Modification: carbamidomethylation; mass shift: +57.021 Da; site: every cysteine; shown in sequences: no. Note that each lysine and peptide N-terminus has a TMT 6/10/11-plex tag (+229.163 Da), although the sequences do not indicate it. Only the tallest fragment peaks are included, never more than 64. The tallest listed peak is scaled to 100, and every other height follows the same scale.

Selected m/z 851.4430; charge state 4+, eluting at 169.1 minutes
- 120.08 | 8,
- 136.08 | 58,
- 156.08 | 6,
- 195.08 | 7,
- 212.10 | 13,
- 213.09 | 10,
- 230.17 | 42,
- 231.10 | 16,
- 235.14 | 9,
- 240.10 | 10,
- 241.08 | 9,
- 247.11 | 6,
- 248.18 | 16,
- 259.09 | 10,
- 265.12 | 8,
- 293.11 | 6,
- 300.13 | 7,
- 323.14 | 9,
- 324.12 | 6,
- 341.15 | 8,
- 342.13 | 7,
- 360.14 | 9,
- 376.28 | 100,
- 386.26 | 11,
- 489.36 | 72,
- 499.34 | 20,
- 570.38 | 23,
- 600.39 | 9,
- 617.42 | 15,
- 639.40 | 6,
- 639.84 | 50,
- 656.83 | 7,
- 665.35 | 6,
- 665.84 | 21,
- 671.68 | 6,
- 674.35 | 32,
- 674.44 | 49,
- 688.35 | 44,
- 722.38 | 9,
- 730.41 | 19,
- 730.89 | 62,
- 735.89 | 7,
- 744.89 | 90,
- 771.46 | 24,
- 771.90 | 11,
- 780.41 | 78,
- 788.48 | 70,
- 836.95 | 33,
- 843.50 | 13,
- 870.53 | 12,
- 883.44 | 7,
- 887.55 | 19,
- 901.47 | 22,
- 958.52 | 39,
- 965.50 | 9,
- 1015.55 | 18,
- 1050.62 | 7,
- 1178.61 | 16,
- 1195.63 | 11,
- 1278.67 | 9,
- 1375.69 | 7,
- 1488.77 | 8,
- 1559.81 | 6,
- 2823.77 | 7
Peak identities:
376.28: y1
489.36: y2
617.42: y3
674.44: y4
788.48: y5
887.55: y6
1050.62: y7
386.26: b2
499.34: b3
570.38: b4
730.41: b5
843.50: b6
958.52: b7
1015.55: b8
1178.61: b9
600.39: y3-NH3
771.46: y5-NH3
870.53: y6-NH3
1375.69: b11-CH4SO
1488.77: b12-CH4SO
1559.81: b13-CH4SO
213.09: internal TE-H2O
231.10: internal TE
241.08: internal EE-H2O
259.09: internal EE
265.12: internal EY-CO
293.11: internal EY
300.13: internal NGQ
342.13: internal TEE-H2O
360.14: internal TEE
136.08: immonium Y
230.17: whole tag
Call: GVLACLDGYM[Oxidation]NIALEQTEEYVNGQLK (prob. 90%)
Molecular formula: C143[13C]8H242N34[15N]2O48S2 | Calculated mass: 3401.7253 Da | Precursor mass error: +5.2 ppm | Bond coverage: 15 of 25 | Source protein: U6 snRNA-associated Sm-like protein LSm6 (LSM6, P62312) | Residues: 32-57 | Protein's organism: Homo sapiens | Measured neutral mass: 3401.743 Da

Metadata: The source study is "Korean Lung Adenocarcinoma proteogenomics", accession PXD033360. Biological source: Homo sapiens. Conditions of this sample: material: lung tissue; clinical group: never-smoker lung adenocarcinoma without EGFR or ALK alteration; extract: tryptic peptides, high-pH reversed-phase fraction, global proteome; fraction: 24. Digestion of the proteins employed trypsin. The measurements used Q Exactive as the mass spectrometer and HCD for fragmentation.